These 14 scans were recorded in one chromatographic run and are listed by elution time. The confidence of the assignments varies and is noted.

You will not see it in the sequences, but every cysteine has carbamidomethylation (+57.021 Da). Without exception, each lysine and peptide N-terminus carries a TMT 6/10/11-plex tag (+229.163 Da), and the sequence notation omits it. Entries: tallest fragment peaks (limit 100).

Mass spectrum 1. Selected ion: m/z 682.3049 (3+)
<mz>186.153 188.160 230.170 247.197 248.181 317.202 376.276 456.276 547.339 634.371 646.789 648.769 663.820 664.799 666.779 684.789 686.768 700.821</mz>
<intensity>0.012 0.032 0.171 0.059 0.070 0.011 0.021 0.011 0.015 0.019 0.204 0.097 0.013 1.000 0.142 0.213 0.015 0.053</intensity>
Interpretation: SRLS(+79.97)S(+79.97)SSSN(+0.98)DSGNK [0.35]
Observed mass: 2043.893 Da
Ion assignments: 230.170: tag ion; 317.202: b1; 376.276: y1; 456.276: b2-NH3; 547.339: y3; 634.371: y4

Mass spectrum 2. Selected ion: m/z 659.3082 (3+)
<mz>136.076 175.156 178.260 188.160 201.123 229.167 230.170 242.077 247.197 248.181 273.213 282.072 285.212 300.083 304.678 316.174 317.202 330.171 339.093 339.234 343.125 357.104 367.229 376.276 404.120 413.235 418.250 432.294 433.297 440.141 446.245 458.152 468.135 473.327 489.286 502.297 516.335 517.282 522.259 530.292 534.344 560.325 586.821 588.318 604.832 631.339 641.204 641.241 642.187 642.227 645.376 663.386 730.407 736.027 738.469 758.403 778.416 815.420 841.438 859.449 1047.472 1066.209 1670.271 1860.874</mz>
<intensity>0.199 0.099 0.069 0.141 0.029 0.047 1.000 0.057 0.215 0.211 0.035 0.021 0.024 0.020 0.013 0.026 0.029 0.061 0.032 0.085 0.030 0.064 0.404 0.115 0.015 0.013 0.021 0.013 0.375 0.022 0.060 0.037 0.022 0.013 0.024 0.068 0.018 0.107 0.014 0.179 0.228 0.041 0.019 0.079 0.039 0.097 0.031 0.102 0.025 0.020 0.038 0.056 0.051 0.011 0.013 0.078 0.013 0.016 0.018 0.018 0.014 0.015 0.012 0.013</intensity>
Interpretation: HYEVTGS(+79.97)DDETGK [0.95]
Calculated monoisotopic mass: 1974.8978 Da; Organism: Homo sapiens; Observed mass: 1974.903 Da
Ion assignments: 136.076: Imm-Y; 201.123: int VT; 230.170: tag ion; 330.171: b3^2; 339.234: a1; 367.229: b1; 376.276: y1; 433.297: y2; 502.297: a2; 516.335: y3-H2O; 530.292: b2; 534.344: y3; 631.339: a3; 645.376: y4-H2O; 663.386: y4; 730.407: a4; 758.403: b4; 778.416: y5; 841.438: b5-H2O; 859.449: b5

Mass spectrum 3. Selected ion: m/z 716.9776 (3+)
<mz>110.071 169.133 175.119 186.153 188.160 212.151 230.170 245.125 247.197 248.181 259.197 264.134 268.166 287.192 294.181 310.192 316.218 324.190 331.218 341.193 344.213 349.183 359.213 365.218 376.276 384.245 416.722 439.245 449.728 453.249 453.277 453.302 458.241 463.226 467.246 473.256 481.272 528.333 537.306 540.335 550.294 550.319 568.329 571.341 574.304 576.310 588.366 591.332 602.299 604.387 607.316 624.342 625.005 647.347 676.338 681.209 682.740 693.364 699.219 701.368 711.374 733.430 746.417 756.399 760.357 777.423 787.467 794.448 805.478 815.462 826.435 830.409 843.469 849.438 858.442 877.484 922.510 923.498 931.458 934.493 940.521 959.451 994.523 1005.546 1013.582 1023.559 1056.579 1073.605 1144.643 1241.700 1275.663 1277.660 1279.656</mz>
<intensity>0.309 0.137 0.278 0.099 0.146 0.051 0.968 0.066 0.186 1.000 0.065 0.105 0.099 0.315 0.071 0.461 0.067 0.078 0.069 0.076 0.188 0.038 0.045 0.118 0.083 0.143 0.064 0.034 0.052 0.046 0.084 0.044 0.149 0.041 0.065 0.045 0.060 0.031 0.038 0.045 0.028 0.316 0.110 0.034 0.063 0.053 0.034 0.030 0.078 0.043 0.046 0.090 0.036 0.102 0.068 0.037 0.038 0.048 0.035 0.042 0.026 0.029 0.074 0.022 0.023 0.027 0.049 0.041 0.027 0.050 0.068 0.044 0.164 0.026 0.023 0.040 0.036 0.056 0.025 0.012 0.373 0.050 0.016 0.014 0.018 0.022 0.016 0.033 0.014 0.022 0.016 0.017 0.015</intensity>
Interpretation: NHS(+79.97)GS(+79.97)RT(+79.97)PPVALNSSR [0.95]
Calculated monoisotopic mass: 2147.9119 Da; Organism: Homo sapiens; Observed mass: 2147.911 Da
Ion assignments: 110.071: Imm-H; 175.119: y1; 230.170: tag ion; 245.125: y2-NH3; 268.166: int PVA; 294.181: int PPV; 316.218: a1; 344.213: b1; 349.183: y3; 365.218: int PPVA; 453.277: a2; 463.226: y4; 481.272: b2; 550.294: b3-H3PO4; 576.310: y5; 607.316: b4-H3PO4; 647.347: y6; 746.417: y7; 826.435: y8-NH3; 843.469: y8; 922.510: y9-H2O; 923.498: y9-NH3; 940.521: y9; 1023.559: y10-H3PO4

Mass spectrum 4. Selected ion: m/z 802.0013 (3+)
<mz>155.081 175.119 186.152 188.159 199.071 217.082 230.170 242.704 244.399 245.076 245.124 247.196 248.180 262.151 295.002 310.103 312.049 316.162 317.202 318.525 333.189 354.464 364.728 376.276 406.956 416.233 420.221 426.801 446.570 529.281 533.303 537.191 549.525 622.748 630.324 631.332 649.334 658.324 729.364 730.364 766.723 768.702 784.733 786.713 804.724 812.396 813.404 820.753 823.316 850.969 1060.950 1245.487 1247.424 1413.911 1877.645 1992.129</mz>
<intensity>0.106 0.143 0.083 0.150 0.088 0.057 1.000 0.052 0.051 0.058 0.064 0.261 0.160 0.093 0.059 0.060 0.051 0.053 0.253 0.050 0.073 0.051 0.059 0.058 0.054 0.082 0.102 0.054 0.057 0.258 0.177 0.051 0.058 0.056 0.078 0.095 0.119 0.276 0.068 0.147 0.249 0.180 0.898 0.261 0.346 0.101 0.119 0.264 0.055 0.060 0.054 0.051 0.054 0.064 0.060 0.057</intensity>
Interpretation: SPDEAT(+79.97)AADQ(+0.98)ESEDDLSASR [0.40]; alternatively SPDEAT(+79.97)AADQESEDDLSASR with an M+1 precursor [0.30]; alternatively SPDEATAADQES(+79.97)EDDLSASR with an M+1 precursor [0.20]
Organism: Homo sapiens; Observed mass: 2402.982 Da
Ion assignments (top candidate): 175.119: y1; 230.170: tag ion; 245.124: y2-NH3; 262.151: y2; 316.162: y3-NH3; 317.202: b1; 333.189: y3; 420.221: y4; 529.281: b3; 533.303: y5; 630.324: y6-H2O; 658.324: b4; 729.364: b5; 812.396: b6-H3PO4

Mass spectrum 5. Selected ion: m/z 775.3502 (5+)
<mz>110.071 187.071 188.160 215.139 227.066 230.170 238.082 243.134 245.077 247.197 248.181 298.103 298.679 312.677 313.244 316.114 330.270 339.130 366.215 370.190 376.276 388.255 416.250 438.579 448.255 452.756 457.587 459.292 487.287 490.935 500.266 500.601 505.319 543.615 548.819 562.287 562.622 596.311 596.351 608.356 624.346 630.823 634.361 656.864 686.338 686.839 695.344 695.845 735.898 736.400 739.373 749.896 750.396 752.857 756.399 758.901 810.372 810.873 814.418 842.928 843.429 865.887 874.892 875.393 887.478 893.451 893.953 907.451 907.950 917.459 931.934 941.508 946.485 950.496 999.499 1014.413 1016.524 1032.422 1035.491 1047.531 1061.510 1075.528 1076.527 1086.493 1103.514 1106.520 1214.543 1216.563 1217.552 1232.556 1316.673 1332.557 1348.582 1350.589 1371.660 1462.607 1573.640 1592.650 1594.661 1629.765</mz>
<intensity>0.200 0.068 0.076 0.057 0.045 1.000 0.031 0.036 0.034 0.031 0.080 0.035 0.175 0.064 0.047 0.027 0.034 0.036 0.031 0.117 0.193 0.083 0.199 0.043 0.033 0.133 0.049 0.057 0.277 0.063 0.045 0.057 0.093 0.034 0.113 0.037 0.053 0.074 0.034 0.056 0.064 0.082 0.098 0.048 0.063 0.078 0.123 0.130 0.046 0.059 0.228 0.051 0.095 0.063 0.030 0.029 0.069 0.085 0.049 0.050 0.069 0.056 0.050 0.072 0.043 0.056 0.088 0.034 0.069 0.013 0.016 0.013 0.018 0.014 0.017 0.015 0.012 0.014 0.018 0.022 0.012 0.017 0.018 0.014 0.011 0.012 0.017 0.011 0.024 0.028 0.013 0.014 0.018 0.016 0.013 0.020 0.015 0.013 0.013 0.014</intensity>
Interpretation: WAHDKFS(+79.97)GEEGEIEDDES(+79.97)GTENREEK with an M+2 precursor [0.90]; alternatively WAHDKFS(+79.97)GEEGEIEDDESGT(+79.97)ENREEK with an M+2 precursor [0.05]
Calculated monoisotopic mass: 3869.6915 Da; Organism: Homo sapiens; Observed mass: 3871.715 Da (M+2 peak)
Ion assignments (top candidate): 110.071: Imm-H; 187.071: int GE; 215.139: int EI-CO; 227.066: int ED-H2O; 230.170: tag ion; 243.134: int EI; 245.077: int ED; 298.103: int GEE-H2O; 312.677: b3^2; 316.114: int GEE; 366.215: b5^3; 370.190: b4^2; 376.276: y1; 388.255: a1; 416.250: b1; 452.756: y5^2; 459.292: a2; 487.287: b2; 505.319: y2; 548.819: b5^2; 596.311: y8^2; 596.351: a3; 624.346: b3; 630.823: y9-H3PO4^2; 634.361: y3; 656.864: b7-H3PO4^2; 695.344: y10-H3PO4^2; 695.845: y10-H3PO4^2 13C; 739.373: b4; 749.896: b9-H3PO4^2; 750.396: b9-H3PO4^2 13C; 752.857: y11-H3PO4^2; 810.372: y12-H3PO4^2; 810.873: y12-H3PO4^2 13C; 814.418: b10-H3PO4^2; 842.928: b11-H3PO4^2; 843.429: b11-H3PO4^2 13C; 874.892: y13-H3PO4^2; 875.393: y13-H3PO4^2 13C; 887.478: y5-NH3; 907.451: b12-H3PO4^2; 907.950: b12-H3PO4^2 13C; 1016.524: y6-NH3

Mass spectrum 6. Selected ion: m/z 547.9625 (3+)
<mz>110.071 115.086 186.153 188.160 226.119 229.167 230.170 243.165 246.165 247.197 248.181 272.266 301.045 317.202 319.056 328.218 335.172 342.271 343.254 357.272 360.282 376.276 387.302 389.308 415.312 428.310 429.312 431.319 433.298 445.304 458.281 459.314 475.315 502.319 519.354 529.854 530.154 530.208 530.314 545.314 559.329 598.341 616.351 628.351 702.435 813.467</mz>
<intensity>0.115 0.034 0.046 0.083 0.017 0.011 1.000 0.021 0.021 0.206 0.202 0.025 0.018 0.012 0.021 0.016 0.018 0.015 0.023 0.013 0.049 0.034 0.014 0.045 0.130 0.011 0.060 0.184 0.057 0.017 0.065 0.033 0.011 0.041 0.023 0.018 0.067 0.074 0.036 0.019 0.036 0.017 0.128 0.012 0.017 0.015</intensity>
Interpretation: LDTGPQSLS(+79.97)GK with an M+1 precursor [0.70]; alternatively LDTGPQS(+79.97)LSGK with an M+1 precursor [0.15]
Organism: Homo sapiens; Observed mass: 1640.866 Da (M+1 peak)
Ion assignments (top candidate): 230.170: tag ion; 343.254: b1; 376.276: y1; 433.298: y2; 458.281: b2; 502.319: y3-H3PO4; 559.329: b3; 598.341: b4-H2O; 616.351: b4; 702.435: y5-H3PO4

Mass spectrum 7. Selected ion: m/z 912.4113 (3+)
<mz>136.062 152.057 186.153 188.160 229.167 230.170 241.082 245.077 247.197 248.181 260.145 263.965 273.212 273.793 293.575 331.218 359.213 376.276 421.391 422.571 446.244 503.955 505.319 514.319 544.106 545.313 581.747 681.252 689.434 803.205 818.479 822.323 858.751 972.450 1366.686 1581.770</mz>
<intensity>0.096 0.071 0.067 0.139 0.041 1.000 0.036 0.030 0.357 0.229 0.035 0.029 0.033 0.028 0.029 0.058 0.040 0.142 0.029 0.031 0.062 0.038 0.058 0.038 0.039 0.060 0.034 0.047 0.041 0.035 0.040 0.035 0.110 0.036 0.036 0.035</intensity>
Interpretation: ESVAS(+79.97)GDDRAEEDMDEAIEK with an M+1 precursor [0.90]
Calculated monoisotopic mass: 2733.2094 Da; Organism: Homo sapiens; Observed mass: 2734.212 Da (M+1 peak)
Ion assignments: 230.170: tag ion; 331.218: a1; 359.213: b1; 376.276: y1; 446.244: b2; 505.319: y2; 545.313: b3; 689.434: y4; 818.479: y5; 972.450: b8-H3PO4

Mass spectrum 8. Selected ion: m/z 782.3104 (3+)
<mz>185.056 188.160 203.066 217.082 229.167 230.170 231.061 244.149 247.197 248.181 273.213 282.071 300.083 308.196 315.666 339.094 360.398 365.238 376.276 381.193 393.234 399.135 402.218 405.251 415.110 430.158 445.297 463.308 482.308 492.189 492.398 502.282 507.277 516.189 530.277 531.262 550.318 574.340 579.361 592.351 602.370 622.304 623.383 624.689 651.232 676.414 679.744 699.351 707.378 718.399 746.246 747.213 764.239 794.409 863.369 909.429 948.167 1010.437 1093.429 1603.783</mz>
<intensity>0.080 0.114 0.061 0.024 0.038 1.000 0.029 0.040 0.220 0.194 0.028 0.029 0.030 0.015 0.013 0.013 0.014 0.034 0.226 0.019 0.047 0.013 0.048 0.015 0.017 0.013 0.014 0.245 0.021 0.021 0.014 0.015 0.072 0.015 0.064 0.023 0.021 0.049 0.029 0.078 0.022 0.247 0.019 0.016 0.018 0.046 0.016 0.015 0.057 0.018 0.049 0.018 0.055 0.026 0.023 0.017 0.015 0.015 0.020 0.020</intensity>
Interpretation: YNDWSDDDDDS(+79.97)N(+0.98)ESK with an M+1 precursor [0.75]
Observed mass: 2343.909 Da (M+1 peak)
Ion assignments: 230.170: tag ion; 365.238: a1; 376.276: y1; 393.234: b1; 445.297: y2-H2O; 463.308: y2; 507.277: b2; 574.340: y3-H2O; 592.351: y3; 622.304: b3; 651.232: y14^3; 707.378: y4; 1010.437: b6

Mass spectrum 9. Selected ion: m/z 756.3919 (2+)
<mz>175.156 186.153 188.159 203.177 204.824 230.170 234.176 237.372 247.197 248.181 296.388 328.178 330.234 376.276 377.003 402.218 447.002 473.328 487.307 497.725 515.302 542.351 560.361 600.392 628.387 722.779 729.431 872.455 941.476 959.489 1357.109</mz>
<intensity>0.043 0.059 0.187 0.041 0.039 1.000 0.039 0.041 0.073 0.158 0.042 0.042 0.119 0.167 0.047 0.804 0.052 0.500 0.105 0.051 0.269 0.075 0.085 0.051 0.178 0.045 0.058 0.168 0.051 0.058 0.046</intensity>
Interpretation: GDLLEDS(+79.97)PK [0.99]
Calculated monoisotopic mass: 1510.7686 Da; Organism: Homo sapiens; Observed mass: 1510.769 Da
Ion assignments: 230.170: tag ion; 376.276: y1; 402.218: b2; 473.328: y2; 487.307: a3; 515.302: b3; 542.351: y3-H3PO4; 600.392: a4; 628.387: b4; 872.455: b6; 941.476: b7-H3PO4

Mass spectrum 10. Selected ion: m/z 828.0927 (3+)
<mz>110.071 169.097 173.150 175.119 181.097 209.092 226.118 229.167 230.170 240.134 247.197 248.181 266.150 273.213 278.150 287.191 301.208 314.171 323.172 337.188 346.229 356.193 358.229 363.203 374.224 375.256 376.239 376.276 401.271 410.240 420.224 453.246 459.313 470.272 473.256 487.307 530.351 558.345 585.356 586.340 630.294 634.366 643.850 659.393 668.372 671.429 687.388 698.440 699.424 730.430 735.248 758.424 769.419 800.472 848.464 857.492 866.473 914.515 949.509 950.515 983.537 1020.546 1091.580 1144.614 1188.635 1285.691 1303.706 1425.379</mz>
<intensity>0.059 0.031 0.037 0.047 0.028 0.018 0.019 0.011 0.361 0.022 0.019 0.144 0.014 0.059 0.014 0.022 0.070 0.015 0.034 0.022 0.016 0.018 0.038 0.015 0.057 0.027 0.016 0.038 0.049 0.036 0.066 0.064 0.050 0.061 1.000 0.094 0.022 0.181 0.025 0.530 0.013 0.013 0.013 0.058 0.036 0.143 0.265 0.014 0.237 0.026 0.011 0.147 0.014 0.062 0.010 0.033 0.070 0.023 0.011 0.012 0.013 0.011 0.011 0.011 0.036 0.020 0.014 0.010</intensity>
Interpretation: GSLAEAVGSPPPAAT(+79.97)PTPTPPTR with an M+1 precursor [0.85]; alternatively GSLAEAVGS(+79.97)PPPAATPTPTPPTR with an M+1 precursor [0.10]
Calculated monoisotopic mass: 2480.2515 Da; Organism: Homo sapiens; Observed mass: 2481.256 Da (M+1 peak)
Ion assignments (top candidate): 175.119: y1; 230.170: tag ion; 240.134: int PAA; 266.150: int PPA; 287.191: b1; 314.171: int LAE; 337.188: int PPAA; 346.229: a2; 356.193: y3-NH3; 363.203: int PPPA; 374.224: b2; 453.246: y4-NH3; 459.313: a3; 470.272: y4; 487.307: b3; 530.351: a4; 558.345: b4; 659.393: a5; 668.372: y6; 687.388: b5; 730.430: a6; 758.424: b6; 769.419: y7; 848.464: y8-H2O; 857.492: b7; 866.473: y8; 914.515: b8; 949.509: y9-H3PO4; 950.515: y9-H3PO4 13C; 983.537: b9-H2O; 1020.546: y10-H3PO4; 1091.580: y11-H3PO4; 1188.635: y12-H3PO4; 1285.691: y13-H3PO4

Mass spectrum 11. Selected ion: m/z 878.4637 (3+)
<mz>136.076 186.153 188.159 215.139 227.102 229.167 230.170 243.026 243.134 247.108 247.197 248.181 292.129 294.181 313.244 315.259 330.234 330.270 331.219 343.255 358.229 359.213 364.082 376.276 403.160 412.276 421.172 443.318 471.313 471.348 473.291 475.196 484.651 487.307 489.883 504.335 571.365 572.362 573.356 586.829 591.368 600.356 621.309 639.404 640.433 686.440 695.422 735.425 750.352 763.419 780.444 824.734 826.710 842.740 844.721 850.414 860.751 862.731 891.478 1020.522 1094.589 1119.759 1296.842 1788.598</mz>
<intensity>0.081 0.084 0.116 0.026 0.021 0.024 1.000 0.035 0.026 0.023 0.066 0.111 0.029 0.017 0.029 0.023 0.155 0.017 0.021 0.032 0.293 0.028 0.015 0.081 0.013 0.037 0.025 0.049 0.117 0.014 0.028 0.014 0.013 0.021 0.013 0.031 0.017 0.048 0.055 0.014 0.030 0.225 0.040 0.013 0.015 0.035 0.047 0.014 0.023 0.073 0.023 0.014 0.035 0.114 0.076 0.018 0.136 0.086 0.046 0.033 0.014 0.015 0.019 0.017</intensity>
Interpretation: QLEYQQ(+0.98)LEDDKLS(+79.97)QK [0.65]; alternatively QLEYQQLEDDKLS(+79.97)QK with an M+1 precursor [0.25]
Organism: Homo sapiens; Observed mass: 2632.369 Da
Ion assignments (top candidate): 136.076: Imm-Y; 230.170: tag ion; 330.234: a1; 358.229: b1; 376.276: y1; 403.160: int EYQ-H2O; 421.172: int EYQ; 443.318: a2; 471.313: b2; 487.307: y2-NH3; 504.335: y2; 572.362: a3; 573.356: y3-H3PO4; 600.356: b3; 686.440: y4-H3PO4; 735.425: a4; 763.419: b4; 891.478: b5; 1020.522: b6

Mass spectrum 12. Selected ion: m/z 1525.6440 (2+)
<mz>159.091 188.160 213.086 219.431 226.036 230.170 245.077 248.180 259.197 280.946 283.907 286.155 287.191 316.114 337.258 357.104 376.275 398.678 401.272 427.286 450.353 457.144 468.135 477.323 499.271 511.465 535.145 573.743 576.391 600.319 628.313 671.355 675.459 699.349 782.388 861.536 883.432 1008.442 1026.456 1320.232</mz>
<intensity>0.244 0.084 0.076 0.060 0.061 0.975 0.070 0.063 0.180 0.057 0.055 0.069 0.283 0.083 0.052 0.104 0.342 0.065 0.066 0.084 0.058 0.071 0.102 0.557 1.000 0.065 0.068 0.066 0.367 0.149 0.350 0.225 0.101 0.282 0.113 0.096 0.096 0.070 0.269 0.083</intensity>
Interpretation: GPDEAM(+15.99)EDGEEGS(+79.97)DDEAEWVVTK with an M+1 precursor [0.90]
Calculated monoisotopic mass: 3048.2837 Da; Organism: Homo sapiens; Observed mass: 3049.273 Da (M+1 peak)
Ion assignments: 159.091: Imm-W; 213.086: int PD; 230.170: tag ion; 245.077: int DE; 259.197: a1; 286.155: int WV; 287.191: b1; 316.114: int DEA; 376.275: y1; 477.323: y2; 499.271: b3; 576.391: y3; 600.319: a4; 628.313: b4; 671.355: a5; 675.459: y4; 699.349: b5; 782.388: b6-CH4SO; 861.536: y5; 1026.456: b8-CH4SO

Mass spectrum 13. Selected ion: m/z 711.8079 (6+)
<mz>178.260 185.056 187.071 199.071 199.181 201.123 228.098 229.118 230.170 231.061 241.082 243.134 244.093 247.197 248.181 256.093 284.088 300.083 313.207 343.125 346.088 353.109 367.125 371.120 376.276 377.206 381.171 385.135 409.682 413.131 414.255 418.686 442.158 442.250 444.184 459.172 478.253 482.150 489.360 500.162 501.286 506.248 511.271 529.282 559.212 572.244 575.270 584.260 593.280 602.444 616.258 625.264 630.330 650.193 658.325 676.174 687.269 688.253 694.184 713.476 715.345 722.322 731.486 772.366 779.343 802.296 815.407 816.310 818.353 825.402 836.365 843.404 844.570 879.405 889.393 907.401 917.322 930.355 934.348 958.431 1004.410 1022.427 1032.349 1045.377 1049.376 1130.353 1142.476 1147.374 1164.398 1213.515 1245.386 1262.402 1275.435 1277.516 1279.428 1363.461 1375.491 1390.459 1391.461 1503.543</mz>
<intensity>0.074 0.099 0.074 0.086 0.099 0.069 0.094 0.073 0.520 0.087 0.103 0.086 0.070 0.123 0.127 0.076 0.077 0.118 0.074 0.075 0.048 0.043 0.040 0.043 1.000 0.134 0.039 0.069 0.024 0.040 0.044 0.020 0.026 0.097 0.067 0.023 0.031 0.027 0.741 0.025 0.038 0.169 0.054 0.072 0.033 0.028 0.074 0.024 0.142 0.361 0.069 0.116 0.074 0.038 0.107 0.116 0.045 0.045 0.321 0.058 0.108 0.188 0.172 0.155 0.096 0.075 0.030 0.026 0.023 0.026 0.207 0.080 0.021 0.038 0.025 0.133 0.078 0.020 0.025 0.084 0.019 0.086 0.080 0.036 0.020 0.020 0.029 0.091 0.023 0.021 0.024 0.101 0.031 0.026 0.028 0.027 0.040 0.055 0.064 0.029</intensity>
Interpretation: M(+15.99)ESEGGADDS(+79.97)AEEGDLLDDDDNEDRGDDQLELIK with an M+1 precursor [0.80]; alternatively M(+15.99)ESEGGADDS(+79.97)AEEGDLLDDDDN(+0.98)EDRGDDQLELIK [0.05]
Organism: Homo sapiens; Observed mass: 4264.804 Da (M+1 peak)
Ion assignments (top candidate): 187.071: int EG; 201.123: int DL-CO; 229.118: int DL; 230.170: tag ion; 231.061: int DD; 243.134: int LE; 244.093: int NE; 346.088: int DDD; 376.276: y1; 377.206: b1; 442.250: b2-CH4SO; 444.184: int DRGD; 459.172: int LDDD; 478.253: a2; 489.360: y2; 506.248: b2; 529.282: b3-CH4SO; 575.270: b3-H2O; 593.280: b3; 602.444: y3; 658.325: b4-CH4SO; 713.476: y4-H2O; 715.345: b5-CH4SO; 722.322: b4; 731.486: y4; 772.366: b6-CH4SO; 779.343: b5; 818.353: b6-H2O; 836.365: b6; 843.404: b7-CH4SO; 844.570: y5; 879.405: a7; 889.393: b7-H2O; 907.401: b7; 958.431: b8-CH4SO; 1004.410: b8-H2O; 1022.427: b8; 1277.516: b11-H3PO4; 1375.491: b11

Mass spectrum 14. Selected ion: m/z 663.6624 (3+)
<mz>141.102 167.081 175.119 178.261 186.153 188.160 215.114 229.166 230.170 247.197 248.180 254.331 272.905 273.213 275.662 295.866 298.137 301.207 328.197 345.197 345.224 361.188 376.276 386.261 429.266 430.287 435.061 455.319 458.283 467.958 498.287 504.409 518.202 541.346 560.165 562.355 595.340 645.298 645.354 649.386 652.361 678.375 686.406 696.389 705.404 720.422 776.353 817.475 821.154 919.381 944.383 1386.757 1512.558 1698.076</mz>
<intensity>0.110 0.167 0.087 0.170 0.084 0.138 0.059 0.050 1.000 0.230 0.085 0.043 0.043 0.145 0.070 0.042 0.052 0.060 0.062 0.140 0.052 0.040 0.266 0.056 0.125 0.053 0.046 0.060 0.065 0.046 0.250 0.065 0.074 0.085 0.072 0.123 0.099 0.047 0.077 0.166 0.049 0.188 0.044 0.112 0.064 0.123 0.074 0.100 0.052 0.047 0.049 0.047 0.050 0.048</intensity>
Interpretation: AQS(+79.97)PTPS(+79.97)LPASWK with an M+1 precursor [0.75]; alternatively AQS(+79.97)PT(+79.97)PSLPASWK with an M+1 precursor [0.25]
Organism: Homo sapiens; Observed mass: 1987.965 Da (M+1 peak)
Ion assignments (top candidate): 230.170: tag ion; 273.213: a1; 301.207: b1; 376.276: y1; 429.266: b2; 498.287: b3-H3PO4; 562.355: y2; 595.340: b4-H3PO4; 649.386: y3; 696.389: b5-H3PO4; 720.422: y4; 776.353: b5-H2O; 817.475: y5

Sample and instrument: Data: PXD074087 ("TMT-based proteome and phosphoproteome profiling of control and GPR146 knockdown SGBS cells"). The biological material was derived from Homo sapiens. The study asks how the orphan receptor GPR146 shapes protein abundance and phosphorylation signalling in human SGBS preadipocytes. Control and GPR146 knockdown cells (three replicates each) were multiplexed with TMT6plex and analysed as total proteome input and as TiO2-enriched phosphopeptides, each fractionated by high-pH reversed phase. Recorded for this sample: strain: SGBS; material: preadipocyte cells; extract: TiO2-enriched phosphopeptides; multiplexed conditions: control and GPR146 knockdown, 3 replicates each. Proteolysis was carried out with trypsin. Instrument and fragmentation method: Orbitrap Fusion Lumos, HCD.